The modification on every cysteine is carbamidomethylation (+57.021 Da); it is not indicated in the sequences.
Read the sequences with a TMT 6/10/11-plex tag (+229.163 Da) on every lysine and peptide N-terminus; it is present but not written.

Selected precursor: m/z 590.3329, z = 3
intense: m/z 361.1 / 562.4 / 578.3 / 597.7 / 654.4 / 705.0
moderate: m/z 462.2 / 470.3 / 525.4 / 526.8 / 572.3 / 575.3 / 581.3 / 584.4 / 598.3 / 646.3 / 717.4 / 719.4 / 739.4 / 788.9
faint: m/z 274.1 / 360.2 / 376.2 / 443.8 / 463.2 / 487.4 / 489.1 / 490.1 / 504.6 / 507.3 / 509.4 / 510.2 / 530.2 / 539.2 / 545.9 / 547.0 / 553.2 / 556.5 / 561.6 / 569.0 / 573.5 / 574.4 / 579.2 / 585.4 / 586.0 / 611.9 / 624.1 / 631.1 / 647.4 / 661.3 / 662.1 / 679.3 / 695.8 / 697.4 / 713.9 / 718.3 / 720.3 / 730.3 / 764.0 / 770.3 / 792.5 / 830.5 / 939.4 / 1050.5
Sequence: AGYSALM[Oxidation]LAALTSVR
Confidence: very high
Modified residues: oxidation on M7
Formula: C75[13C]4H134N19[15N]O23S
Precursor error: +0.7 ppm
Intensity explained: 71%
Backbone bonds with an ion: 10 of 14
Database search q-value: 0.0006
Protein's organism: Homo sapiens
Neutral mass: 1767.977 Da
Stretches of unproven order: A1-S4, V14-R15
Marked peaks: 705.0 = b12 2+; 654.4 = b11 2+; 562.4 = b9 2+; 597.7 = b10 2+; 361.1 = y3; 584.4 = p-H2O 3+; 526.8 = b8 2+; 462.2 = y4; 646.3 = y6; 575.3 = y5; 739.4 = b13-H2O 2+; 470.3 = b7 2+; 717.4 = y7; 788.9 = b14-H2O 2+; 572.3 = y11-H2O 2+; 581.3 = y11 2+; 695.8 = b12-H2O 2+; 274.1 = y2; 647.4 = y6 iso1; 939.4 = b7; 830.5 = y8; 679.3 = b5; 489.1 = y9 2+; 792.5 = b6; 661.3 = b5-H2O; 545.9 = y10 2+; 553.2 = b9-H2O 2+; 463.2 = y4 iso1; 718.3 = y7 iso1

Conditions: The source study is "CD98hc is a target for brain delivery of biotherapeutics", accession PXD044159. The sample material stems from Homo sapiens. The peptides result from digestion with trypsin. Acquisition: CID on Orbitrap Fusion. Fragment tolerance: 0.5 m/z.